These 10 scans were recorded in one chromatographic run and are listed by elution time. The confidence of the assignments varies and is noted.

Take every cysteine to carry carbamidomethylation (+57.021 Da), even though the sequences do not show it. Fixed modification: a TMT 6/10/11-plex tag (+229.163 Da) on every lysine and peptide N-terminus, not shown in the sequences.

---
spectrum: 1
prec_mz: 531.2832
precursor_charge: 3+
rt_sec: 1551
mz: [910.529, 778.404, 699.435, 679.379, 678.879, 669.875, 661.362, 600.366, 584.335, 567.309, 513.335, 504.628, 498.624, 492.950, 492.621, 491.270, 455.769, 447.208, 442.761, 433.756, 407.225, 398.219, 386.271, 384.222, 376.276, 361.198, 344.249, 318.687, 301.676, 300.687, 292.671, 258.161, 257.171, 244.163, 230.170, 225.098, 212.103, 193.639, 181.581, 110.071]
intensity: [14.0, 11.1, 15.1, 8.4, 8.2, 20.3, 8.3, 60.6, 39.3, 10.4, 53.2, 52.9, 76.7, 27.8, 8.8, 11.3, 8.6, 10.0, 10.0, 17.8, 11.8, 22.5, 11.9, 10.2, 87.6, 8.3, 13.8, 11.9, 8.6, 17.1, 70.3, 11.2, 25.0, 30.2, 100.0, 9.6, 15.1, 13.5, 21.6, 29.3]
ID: RES(ph)PNVSHK (99%)
Formula: C59[13C]8H113N18[15N]2O22P
Calculated monoisotopic mass: 1590.8285 Da
Intensity explained: 70%
Measured neutral mass: 1590.828 Da
Interpreted peaks:
ion	m/z
y(1)	376.28
y(2)	513.34
y(2)++	257.17
y(3)	600.37
y(3)++	300.69
y(4)	699.44
y(6)	910.53
y(6)++	455.77
b(1)	386.27
b(1)++	193.64
b(2)++	258.16
b(5)++	447.21
b(3)-H3PO4	584.34
b(3)-H3PO4++	292.67
b(5)-H3PO4++	398.22
b(7)-H3PO4++	491.27
precursor-H3PO4+++	498.62
int. PN	212.10
int. SH	225.10
Imm-H	110.07
intact tag	230.17

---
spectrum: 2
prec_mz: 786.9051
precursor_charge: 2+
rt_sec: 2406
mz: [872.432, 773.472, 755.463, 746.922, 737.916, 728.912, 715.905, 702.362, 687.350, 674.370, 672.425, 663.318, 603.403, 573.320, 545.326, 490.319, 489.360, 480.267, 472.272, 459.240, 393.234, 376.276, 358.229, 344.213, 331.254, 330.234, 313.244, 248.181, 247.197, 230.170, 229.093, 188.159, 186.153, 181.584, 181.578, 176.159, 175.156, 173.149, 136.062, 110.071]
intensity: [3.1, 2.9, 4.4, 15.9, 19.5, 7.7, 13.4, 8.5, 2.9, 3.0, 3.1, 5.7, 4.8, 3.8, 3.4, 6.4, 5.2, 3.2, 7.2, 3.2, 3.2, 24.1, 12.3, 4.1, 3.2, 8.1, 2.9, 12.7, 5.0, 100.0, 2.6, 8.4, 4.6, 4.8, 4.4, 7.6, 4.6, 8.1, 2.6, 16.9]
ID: QNTETS(ph)LNK (80%) / QNTET(ph)SLNK (15%)
Measured neutral mass: 1571.796 Da
Interpreted peaks (first sequence):
ion	m/z
y(1)	376.28
y(2)	490.32
y(3)	603.40
b(1)	358.23
b(2)	472.27
b(3)	573.32
b(4)	702.36
y(4)-H3PO4	672.43
y(5)-H3PO4	773.47
b(6)-H3PO4	872.43
a(1)	330.23
a(3)	545.33
a(4)	674.37
precursor-H3PO4++	737.92
intact tag	230.17

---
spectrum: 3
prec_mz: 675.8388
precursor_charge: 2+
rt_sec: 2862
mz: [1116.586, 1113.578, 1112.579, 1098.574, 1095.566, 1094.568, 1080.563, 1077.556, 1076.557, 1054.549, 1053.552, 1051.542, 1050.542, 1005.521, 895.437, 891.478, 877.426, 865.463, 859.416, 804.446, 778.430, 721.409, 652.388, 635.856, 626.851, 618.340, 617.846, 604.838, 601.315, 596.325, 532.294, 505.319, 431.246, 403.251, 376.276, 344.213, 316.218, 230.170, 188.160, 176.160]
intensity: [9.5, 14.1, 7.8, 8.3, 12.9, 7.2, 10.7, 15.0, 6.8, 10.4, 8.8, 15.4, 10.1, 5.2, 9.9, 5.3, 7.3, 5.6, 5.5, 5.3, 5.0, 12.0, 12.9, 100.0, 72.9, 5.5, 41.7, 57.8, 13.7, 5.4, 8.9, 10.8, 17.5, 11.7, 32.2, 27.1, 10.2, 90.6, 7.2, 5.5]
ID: NSTS(ph)FEK (99%)
Formula: C50[13C]8H94N11[15N]2O21P
Calculated monoisotopic mass: 1349.6634 Da
Intensity explained: 45%
Measured neutral mass: 1349.663 Da
Interpreted peaks:
ion	m/z
y(1)	376.28
y(2)	505.32
y(3)	652.39
b(1)	344.21
b(2)	431.25
b(3)	532.29
y(4)-H3PO4	721.41
b(4)-H3PO4	601.32
b(6)-H3PO4	877.43
a(1)	316.22
a(2)	403.25
precursor-H3PO4++	626.85
intact tag	230.17

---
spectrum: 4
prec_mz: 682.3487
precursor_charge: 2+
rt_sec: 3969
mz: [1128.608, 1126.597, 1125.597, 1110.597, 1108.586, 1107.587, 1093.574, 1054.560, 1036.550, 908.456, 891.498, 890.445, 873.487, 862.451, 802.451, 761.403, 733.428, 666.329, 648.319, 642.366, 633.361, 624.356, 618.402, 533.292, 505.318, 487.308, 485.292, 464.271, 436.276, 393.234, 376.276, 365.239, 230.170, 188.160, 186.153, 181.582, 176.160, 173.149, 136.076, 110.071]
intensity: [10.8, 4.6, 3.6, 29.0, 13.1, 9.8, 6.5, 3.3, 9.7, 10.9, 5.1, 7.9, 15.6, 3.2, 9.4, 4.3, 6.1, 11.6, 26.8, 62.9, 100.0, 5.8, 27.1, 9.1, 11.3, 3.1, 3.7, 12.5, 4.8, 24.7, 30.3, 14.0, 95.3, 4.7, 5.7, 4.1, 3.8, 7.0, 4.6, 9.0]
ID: YAS(ph)DLEK (99%)
Formula: C52[13C]8H97N10[15N]2O21P
Calculated monoisotopic mass: 1362.6838 Da
Intensity explained: 64%
Measured neutral mass: 1362.683 Da
Interpreted peaks:
ion	m/z
y(1)	376.28
y(2)	505.32
y(3)	618.40
y(4)	733.43
b(1)	393.23
b(2)	464.27
y(2)-H2O	487.31
y(5)-H3PO4	802.45
y(6)-H3PO4	873.49
b(3)-H3PO4	533.29
b(4)-H3PO4	648.32
b(5)-H3PO4	761.40
b(6)-H3PO4	890.45
a(1)	365.24
a(2)	436.28
precursor-H3PO4++	633.36
Imm-Y	136.08
intact tag	230.17

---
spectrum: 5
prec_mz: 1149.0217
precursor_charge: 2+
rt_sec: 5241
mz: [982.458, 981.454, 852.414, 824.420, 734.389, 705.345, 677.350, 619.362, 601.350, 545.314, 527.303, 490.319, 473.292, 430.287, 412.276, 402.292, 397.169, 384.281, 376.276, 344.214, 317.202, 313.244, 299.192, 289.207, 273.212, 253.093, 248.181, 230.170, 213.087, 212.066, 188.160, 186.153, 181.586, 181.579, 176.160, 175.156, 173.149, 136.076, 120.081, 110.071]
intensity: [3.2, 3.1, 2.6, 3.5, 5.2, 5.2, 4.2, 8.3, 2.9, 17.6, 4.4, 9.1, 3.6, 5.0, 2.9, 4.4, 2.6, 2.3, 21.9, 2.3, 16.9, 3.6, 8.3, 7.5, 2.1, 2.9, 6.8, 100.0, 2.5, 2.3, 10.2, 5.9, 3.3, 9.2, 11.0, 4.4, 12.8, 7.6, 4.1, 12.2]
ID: SIDCFES(ph)NSTIDENK (45%) / SIDCFESNS(ph)TIDENK (35%) / SIDCFESNST(ph)IDENK (20%)
Measured neutral mass: 2296.029 Da
Interpreted peaks (first sequence):
ion	m/z
y(1)	376.28
y(2)	490.32
y(3)	619.36
y(4)	734.39
b(1)	317.20
b(2)	430.29
b(3)	545.31
b(4)	705.35
b(5)	852.41
b(6)	981.45
y(2)-NH3	473.29
y(3)-H2O	601.35
b(2)-H2O	412.28
b(3)-H2O	527.30
a(1)	289.21
a(2)	402.29
a(4)	677.35
a(5)	824.42
Imm-F	120.08
intact tag	230.17
b(6) M+1	982.46

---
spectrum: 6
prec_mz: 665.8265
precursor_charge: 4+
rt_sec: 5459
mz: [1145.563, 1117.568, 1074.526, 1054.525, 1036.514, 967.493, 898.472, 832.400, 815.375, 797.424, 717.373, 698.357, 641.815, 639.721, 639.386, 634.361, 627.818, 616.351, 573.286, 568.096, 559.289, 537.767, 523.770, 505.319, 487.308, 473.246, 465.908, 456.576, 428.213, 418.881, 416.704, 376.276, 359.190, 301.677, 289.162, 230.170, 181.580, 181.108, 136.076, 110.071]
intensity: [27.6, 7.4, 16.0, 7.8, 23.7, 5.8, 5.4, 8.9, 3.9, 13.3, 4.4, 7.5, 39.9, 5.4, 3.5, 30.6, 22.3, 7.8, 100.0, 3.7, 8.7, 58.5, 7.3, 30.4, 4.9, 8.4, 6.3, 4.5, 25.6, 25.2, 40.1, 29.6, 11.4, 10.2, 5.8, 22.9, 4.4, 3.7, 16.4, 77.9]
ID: RTDDDIEAHLLSS(ph)TYEEK (60%) / RTDDDIEAHLLS(ph)STYEEK (35%)
Measured neutral mass: 2659.277 Da
Interpreted peaks (first sequence):
ion	m/z
y(1)	376.28
y(2)	505.32
y(3)	634.36
y(4)	797.42
y(5)	898.47
b(3)++	301.68
b(4)	717.37
b(4)++	359.19
b(5)	832.40
b(5)++	416.70
b(6)++	473.25
b(7)	1074.53
b(7)++	537.77
b(8)	1145.56
b(8)++	573.29
b(9)++	641.82
b(9)+++	428.21
b(10)++	698.36
b(10)+++	465.91
y(2)-H2O	487.31
y(3)-H2O	616.35
y(6)-H3PO4	967.49
y(7)-H3PO4	1054.53
b(5)-NH3	815.38
a(8)	1117.57
Imm-H	110.07
Imm-Y	136.08
intact tag	230.17

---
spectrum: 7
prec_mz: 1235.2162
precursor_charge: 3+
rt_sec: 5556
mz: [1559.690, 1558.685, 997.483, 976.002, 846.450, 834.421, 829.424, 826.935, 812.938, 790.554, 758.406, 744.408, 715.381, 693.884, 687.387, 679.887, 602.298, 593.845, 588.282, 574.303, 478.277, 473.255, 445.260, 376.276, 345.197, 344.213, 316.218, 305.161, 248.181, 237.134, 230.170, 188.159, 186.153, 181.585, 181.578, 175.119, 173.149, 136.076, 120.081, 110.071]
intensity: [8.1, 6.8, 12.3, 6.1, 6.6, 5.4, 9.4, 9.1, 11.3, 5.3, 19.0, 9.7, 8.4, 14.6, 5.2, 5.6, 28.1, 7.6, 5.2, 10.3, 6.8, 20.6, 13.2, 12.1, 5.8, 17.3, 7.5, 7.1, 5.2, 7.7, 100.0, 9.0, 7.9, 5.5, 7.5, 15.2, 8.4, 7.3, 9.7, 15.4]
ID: NEEINKAEEHVT(ph)DESS(ph)FEYNQNGVFR (45%) / NEEINKAEEHVT(ph)DES(ph)SFEYNQNGVFR (45%) / NEEINKAEEHVTDES(ph)S(ph)FEYNQNGVFR (5%)
Measured neutral mass: 3702.627 Da
Interpreted peaks (first sequence):
ion	m/z
y(1)	175.12
y(4)	478.28
y(7)	834.42
y(8)	997.48
b(1)	344.21
b(2)	473.26
b(3)	602.30
b(4)	715.38
b(5)	829.42
b(6)++	593.85
b(8)++	693.88
b(9)++	758.41
b(10)++	826.94
y(2)-NH3	305.16
y(13)-H3PO4	1558.69
a(1)	316.22
a(2)	445.26
a(3)	574.30
a(4)	687.39
int. HV	237.13
Imm-H	110.07
Imm-F	120.08
Imm-Y	136.08
intact tag	230.17
y(13)-H3PO4 M+1	1559.69

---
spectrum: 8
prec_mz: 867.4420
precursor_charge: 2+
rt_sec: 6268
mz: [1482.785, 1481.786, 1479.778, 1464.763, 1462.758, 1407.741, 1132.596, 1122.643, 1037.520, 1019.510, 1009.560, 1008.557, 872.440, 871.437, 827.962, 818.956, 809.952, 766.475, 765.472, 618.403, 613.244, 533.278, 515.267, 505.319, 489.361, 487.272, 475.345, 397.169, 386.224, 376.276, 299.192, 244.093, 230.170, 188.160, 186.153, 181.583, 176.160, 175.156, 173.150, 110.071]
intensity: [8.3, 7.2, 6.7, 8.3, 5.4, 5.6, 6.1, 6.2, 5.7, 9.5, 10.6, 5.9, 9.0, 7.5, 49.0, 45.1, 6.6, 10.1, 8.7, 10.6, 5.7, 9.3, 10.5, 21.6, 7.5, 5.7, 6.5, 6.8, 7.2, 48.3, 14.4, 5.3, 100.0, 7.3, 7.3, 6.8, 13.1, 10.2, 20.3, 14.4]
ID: S(ph)SEINEFIEK (99%)
Formula: C68[13C]8H123N14[15N]2O27P
Calculated monoisotopic mass: 1732.8690 Da
Intensity explained: 42%
Measured neutral mass: 1732.869 Da
Interpreted peaks:
ion	m/z
y(1)	376.28
y(2)	505.32
y(3)	618.40
y(4)	765.47
y(6)	1008.56
b(1)	397.17
b(3)	613.24
b(2)-H3PO4	386.22
b(3)-H3PO4	515.27
b(6)-H3PO4	871.44
intact tag	230.17

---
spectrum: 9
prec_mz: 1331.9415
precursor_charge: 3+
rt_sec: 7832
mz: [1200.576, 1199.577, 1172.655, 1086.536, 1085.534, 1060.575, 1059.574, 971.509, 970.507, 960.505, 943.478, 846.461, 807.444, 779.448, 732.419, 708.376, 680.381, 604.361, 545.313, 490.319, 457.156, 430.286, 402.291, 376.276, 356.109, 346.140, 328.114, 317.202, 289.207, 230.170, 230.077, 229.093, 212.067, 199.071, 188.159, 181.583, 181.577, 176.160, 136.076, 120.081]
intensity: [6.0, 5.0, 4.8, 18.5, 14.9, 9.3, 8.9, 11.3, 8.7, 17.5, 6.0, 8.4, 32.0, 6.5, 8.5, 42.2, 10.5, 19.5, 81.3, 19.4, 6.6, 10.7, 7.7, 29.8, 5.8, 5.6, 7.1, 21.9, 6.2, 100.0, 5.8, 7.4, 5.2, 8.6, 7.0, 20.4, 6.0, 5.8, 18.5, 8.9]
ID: SIDYVYDNTS(ph)NDNNYFTDEELLVNNQNNK (40%) / SIDYVYDNT(ph)SNDNNYFTDEELLVNNQNNK (30%) / SIDYVYDNTSNDNNYFT(ph)DEELLVNNQNNK (15%) / SIDYVYDNTSNDNNY(ph)FTDEELLVNNQNNK (10%)
Measured neutral mass: 3992.803 Da
Interpreted peaks (first sequence):
ion	m/z
y(1)	376.28
y(2)	490.32
y(3)	604.36
y(4)	732.42
y(5)	846.46
y(6)	960.51
y(7)	1059.57
y(8)	1172.66
b(1)	317.20
b(2)	430.29
b(3)	545.31
b(4)	708.38
b(5)	807.44
b(6)	970.51
b(7)	1085.53
b(8)	1199.58
y(6)-NH3	943.48
a(1)	289.21
a(2)	402.29
a(4)	680.38
a(5)	779.45
int. NN	229.09
int. DN	230.08
Imm-F	120.08
Imm-Y	136.08
intact tag	230.17
y(7) M+1	1060.58
b(7) M+1	1086.54
b(8) M+1	1200.58

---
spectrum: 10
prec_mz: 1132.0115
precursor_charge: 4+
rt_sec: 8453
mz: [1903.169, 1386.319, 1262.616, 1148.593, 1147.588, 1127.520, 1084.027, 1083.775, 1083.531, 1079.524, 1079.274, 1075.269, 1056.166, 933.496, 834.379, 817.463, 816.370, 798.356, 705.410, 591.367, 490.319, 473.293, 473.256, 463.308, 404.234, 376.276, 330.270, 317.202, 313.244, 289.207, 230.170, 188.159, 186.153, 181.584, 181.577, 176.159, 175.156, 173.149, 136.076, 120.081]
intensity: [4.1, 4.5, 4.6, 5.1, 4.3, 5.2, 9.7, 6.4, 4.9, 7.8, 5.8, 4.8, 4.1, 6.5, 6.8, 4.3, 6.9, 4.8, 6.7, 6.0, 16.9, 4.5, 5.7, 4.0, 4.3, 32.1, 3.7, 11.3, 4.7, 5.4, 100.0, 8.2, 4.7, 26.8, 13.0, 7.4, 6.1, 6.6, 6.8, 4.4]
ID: SSSNNDYS(ph)FES(ph)TIRNEIDKLDNDDVDNNNTNK (15%) / SSSNNDY(ph)S(ph)FESTIRNEIDKLDNDDVDNNNTNK (15%) / SSSNNDYS(ph)FEST(ph)IRNEIDKLDNDDVDNNNTNK (10%) / SSSNNDY(ph)SFES(ph)TIRNEIDKLDNDDVDNNNTNK (10%) / other (50%)
Measured neutral mass: 4524.017 Da
Interpreted peaks (first sequence):
ion	m/z
y(1)	376.28
y(2)	490.32
y(3)	591.37
y(4)	705.41
y(6)	933.50
y(8)	1147.59
y(9)	1262.62
b(1)	317.20
b(2)	404.23
b(6)	834.38
y(2)-NH3	473.29
b(3)-H2O	473.26
b(6)-H2O	816.37
a(1)	289.21
precursor-H2O++++	1127.52
Imm-F	120.08
Imm-Y	136.08
intact tag	230.17
y(8) M+1	1148.59

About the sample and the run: The sample under study is from Plasmodium falciparum 3D7. Experimental condition: strain: 3D7 DiCre PP7-HA:loxP; material: schizonts (saponin-lysed parasite pellet); medium: RPMI 1640 with Albumax II in human erythrocytes; extract: SMOAC phosphopeptide enrichment, basic reversed-phase fractionation; tmt channels: vehicle (DMSO) vs rapamycin-induced PP7 disruption, 5 each; fraction: fraction 4. The peptides come from proteins digested with trypsin. How were the spectra acquired? On Orbitrap Eclipse, using HCD.